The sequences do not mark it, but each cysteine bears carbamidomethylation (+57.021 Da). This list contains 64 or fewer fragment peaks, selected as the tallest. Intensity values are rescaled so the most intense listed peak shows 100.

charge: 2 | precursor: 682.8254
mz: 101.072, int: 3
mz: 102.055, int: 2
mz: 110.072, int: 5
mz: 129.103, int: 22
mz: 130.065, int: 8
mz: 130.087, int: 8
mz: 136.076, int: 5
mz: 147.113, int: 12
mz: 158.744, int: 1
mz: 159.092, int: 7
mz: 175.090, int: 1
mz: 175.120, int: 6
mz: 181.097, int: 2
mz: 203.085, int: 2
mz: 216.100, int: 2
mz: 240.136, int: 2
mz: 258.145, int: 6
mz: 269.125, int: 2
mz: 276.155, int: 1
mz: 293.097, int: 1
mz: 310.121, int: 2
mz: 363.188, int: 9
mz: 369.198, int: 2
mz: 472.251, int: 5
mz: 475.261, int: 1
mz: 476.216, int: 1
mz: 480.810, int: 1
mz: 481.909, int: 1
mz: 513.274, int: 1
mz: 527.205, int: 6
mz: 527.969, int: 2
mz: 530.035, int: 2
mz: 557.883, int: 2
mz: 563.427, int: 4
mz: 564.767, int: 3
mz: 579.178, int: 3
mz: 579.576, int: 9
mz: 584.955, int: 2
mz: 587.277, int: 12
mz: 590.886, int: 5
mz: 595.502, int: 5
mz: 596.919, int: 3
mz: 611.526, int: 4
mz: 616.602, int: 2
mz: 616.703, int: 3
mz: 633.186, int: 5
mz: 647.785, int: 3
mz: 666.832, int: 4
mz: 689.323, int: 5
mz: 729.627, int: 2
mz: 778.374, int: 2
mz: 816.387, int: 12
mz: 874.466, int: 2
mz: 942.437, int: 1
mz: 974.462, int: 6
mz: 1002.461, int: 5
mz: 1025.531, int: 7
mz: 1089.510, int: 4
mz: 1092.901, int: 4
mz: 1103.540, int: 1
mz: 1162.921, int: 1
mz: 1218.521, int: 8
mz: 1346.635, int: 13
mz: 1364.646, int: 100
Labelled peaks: 101.072 is imm. Q, 102.055 is imm. E, 129.103 is y1-H2O+, 130.087 is y1-NH3+, 147.113 is y1+, 159.092 is imm. W, 258.145 is y2-H2O+, 276.155 is y2+, 363.188 is y3+, 472.251 is b4+, 587.277 is b5+, 778.374 is y6+, 816.387 is b7+, 1002.461 is b8+, 1089.510 is b9+, 1218.521 is b10+, 1364.646 is precursor+
Best candidate: LRSDDTQWSEK [99%]
Modified residues: none; Monoisotopic mass: 1363.6368 Da; Share of listed intensity explained: 58%; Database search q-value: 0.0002; Source protein: Uncharacterized protein (Tb09.160.5670, Q38EI1); Position in protein: 1058-1068; Taxon: Trypanosoma brucei

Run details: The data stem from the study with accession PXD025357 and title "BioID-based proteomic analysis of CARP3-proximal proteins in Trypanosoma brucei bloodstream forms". This one is from Trypanosoma brucei. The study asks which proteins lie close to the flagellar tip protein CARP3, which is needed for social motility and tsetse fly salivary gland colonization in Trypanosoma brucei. The sample: material: cells; time: bloodstream form. Cleaved with trypsin. MS/MS acquired on Q Exactive. The peak lists were processed by MaxQuant, which moves fragments of known charge to their 1+ m/z.